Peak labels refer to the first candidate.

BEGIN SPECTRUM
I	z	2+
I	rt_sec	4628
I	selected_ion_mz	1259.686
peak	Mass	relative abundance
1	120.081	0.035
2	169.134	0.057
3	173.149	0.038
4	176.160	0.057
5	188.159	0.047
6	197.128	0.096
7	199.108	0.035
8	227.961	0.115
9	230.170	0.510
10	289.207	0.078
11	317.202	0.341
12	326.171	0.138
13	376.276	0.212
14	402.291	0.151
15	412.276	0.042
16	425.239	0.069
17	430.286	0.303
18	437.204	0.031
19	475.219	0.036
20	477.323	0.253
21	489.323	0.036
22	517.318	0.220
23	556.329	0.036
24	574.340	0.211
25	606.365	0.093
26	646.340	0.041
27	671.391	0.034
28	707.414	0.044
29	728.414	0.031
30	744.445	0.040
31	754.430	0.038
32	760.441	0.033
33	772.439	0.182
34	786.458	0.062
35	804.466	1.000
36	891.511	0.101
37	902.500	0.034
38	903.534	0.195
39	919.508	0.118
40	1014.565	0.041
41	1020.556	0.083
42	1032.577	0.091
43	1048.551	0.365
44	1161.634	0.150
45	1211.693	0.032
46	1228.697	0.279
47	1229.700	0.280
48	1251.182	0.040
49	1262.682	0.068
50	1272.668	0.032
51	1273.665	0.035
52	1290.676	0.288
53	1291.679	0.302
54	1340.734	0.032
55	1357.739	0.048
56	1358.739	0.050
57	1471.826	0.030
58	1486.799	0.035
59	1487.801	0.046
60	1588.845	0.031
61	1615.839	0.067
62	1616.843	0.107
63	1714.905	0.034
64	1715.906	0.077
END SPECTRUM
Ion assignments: y(1) (376.276), y(2) (477.323), y(3) (606.365), y(4) (707.414), y(5) (804.466), y(6) (903.534), y(7) (1032.577), y(9) (1228.697), y(10) (1357.739), b(1) (317.202), b(2) (430.286), b(3) (517.318), b(4) (574.340), b(5) (671.391), b(6) (772.439), b(7) (919.508), b(8) (1048.551), b(9) (1161.634), b(10) (1290.676), b(12) (1486.799), b(13) (1615.839), b(14) (1714.905), y(5)-H2O (786.458), y(7)-H2O (1014.565), b(2)-H2O (412.276), b(4)-H2O (556.329), b(6)-H2O (754.430), b(10)-H2O (1272.668), a(1) (289.207), a(2) (402.291), a(3) (489.323), a(6) (744.445), a(7) (891.511), a(8) (1020.556), a(10) (1262.682), precursor-NH3^2 (1251.182), internal PV-CO (169.134), internal PV (197.128), internal PT (199.108), internal EPV (326.171), internal PVEV (425.239), internal PTFE (475.219), Imm-F (120.081), intact tag (230.170), y(9) 13C (1229.700), b(10)-H2O 13C (1273.665), b(10) 13C (1291.679), y(10) 13C (1358.739), b(12) 13C (1487.801), b(13) 13C (1616.843)
Leading candidate: [+229.1629]-SISGPTFELEPVEVPTETK[+229.1629] (99%)
Chemical formula: C108[13C]8H186N22[15N]2O37
Calculated monoisotopic mass: 2517.3620 Da
Bond coverage: 17 of 18
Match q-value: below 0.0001
Stretches of unproven order: P11-V12

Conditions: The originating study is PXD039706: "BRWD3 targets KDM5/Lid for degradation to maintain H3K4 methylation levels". The biological material was derived from Drosophila melanogaster. Sample details: material: embryos; time: 18-24 h after egg laying; extract: anti-HA immunoprecipitation; mixed conditions: BRWD3-HA IP and Oregon-R control IP, 3 replicates each. The protease used was trypsin. Note that the data were acquired on Orbitrap Fusion with HCD fragmentation.